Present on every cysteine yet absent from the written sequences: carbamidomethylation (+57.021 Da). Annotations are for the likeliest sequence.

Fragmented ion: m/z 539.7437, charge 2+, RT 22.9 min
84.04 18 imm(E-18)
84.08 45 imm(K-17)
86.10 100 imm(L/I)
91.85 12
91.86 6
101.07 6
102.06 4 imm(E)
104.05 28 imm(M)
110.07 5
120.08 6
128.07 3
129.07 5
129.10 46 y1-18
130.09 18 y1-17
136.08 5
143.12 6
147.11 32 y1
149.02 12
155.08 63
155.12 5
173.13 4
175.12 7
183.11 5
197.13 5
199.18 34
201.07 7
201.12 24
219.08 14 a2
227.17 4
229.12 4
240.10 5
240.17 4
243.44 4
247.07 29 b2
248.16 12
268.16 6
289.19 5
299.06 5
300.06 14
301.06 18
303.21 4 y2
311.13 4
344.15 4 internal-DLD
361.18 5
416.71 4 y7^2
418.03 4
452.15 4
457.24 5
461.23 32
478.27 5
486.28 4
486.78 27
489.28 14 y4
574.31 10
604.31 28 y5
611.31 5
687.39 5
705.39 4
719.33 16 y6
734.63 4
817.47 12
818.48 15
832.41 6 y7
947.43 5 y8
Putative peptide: MDLDN[Deamidated]GERK, 0.99
Mods: deamidation on N5
Explained intensity: 48%
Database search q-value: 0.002
Organism: Saccharomyces cerevisiae
Neutral mass: 1077.473 Da

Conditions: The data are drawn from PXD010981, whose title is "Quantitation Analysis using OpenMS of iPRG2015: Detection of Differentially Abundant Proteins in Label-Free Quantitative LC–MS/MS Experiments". The sample is from Saccharomyces cerevisiae. Conditions of this sample: strain: S288c (ATCC 204508); material: tryptic digest of whole cells with spiked-in protein digests; spike-in mixture: sample 1. Digestion protease: trypsin. Spectra from Q Exactive, fragmentation method HCD.